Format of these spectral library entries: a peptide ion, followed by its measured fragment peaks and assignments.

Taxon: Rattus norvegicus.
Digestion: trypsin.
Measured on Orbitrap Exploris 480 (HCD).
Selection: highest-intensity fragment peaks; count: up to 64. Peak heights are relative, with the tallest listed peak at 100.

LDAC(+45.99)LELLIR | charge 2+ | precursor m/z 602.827
[110.07 16]
[120.08 47]
[122.01 14]
[129.10 13]
[130.09 6]
[136.08 44]
[141.10 6]
[143.12 8]
[147.11 14]
[157.13 6]
[159.08 6] internal DA-CO
[159.09 6]
[171.11 6]
[175.12 33] y1
[183.11 19]
[185.16 6]
[187.07 7] internal DA
[193.05 10] internal AC(+45.99)-CO
[197.13 7]
[199.18 13] internal LL-CO
[201.12 47] a2
[203.12 6]
[207.11 8]
[215.14 8] internal LE-CO
[221.04 7] internal AC(+45.99)
[221.08 9]
[227.18 13] internal LL
[228.13 11]
[229.12 100] b2
[233.16 6]
[242.15 6]
[243.13 8] internal LE
[249.16 11]
[263.09 6] internal C(+45.99)L
[288.20 18] y2
[300.16 37] b3
[336.07 7] internal DAC(+45.99)
[373.19 6]
[401.29 16] y3
[423.22 7]
[449.15 10] b4
[462.27 13]
[464.77 10]
[514.37 40] y4
[561.33 9]
[592.31 8]
[633.30 6]
[635.29 15]
[643.42 71] y5
[749.35 9]
[756.50 68] y6
[874.48 6]
[879.45 12]
[905.50 65] y7
[905.71 6]
[907.48 8]
[912.40 7]
[919.49 16]
[928.54 12]
[955.60 9]
[976.53 93] y8
[978.52 14]
[1046.55 7]
[1091.56 61] y9
Reliability: 99%

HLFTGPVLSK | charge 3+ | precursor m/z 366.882
[110.07 49] immonium H
[120.08 25] immonium F
[127.09 13] internal GP-CO
[129.10 40] y1-H2O
[130.09 23] y1-NH3
[136.08 5]
[147.11 52] y1
[149.07 5]
[155.08 10] internal GP
[169.13 33] internal PV-CO
[173.13 7] internal LS-CO
[175.12 8]
[178.13 5]
[185.16 17] internal VL-CO
[185.62 23]
[197.13 31] internal PV
[198.13 5]
[201.12 26] internal LS
[213.16 9] internal VL
[216.13 15] y2-H2O
[217.13 8]
[219.12 4]
[223.16 34] a2
[226.16 6]
[234.12 5]
[234.14 93] y2
[236.14 9]
[241.13 70] b4-H2O++
[241.16 4]
[244.17 16]
[251.10 5]
[251.15 73] b2
[254.15 8] internal GPV
[269.64 9] b5-H2O++
[272.18 82] y5++
[300.69 5] y6++
[310.21 8] internal PVL
[329.22 6] y3-H2O
[347.23 79] y3
[374.17 6]
[380.21 40] b3-H2O
[391.21 4]
[397.24 5] internal PVLS
[398.22 29] b3
[403.24 4]
[446.30 58] y4
[474.28 23]
[481.25 34] b4-H2O
[487.30 4]
[499.26 4] b4
[512.26 9]
[520.28 6]
[528.29 12] a5
[538.28 32] b5-H2O
[543.35 38] y5
[556.18 5]
[556.29 100] b5
[585.31 9]
[600.36 14]
[601.38 5]
[602.34 16]
[618.37 5]
[623.37 5]
[634.37 11]
Reliability: 99%

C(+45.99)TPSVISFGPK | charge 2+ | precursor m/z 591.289
[110.07 3]
[120.08 50] immonium F
[120.09 3]
[129.10 4] y1-H2O
[136.08 4]
[147.11 3] y1
[157.10 10] internal PS-CO
[167.08 5] internal PS-H2O
[173.09 3]
[175.05 6]
[175.12 10]
[178.04 21]
[185.09 20] internal PS
[187.14 5]
[191.12 30]
[191.14 3]
[201.09 7]
[203.05 2]
[215.14 6]
[219.11 34]
[223.06 32] a2
[228.13 4]
[243.13 4]
[244.17 4] y2
[246.16 3]
[251.05 15] b2
[266.15 8]
[284.16 9] y3-NH3
[301.19 8] y3
[314.17 4]
[348.15 20]
[397.24 3] internal PSVI
[409.22 10]
[433.24 3]
[448.25 6] y4
[457.27 3] y9-H2O++
[466.27 100] y9++
[466.85 3]
[511.32 3]
[522.30 13]
[535.29 17] y5
[582.30 5]
[598.36 6]
[633.34 3]
[638.31 2]
[648.37 29] y6
[650.36 26]
[697.31 3]
[721.40 50]
[747.44 30] y7
[810.40 3]
[816.47 3]
[824.38 3]
[825.38 4]
[834.48 85] y8
[844.46 4]
[913.53 3]
[931.52 59] y9
[945.52 4]
[963.53 35]
[966.55 4]
[980.51 3]
[1034.56 14]
[1067.54 3]
Reliability: 99%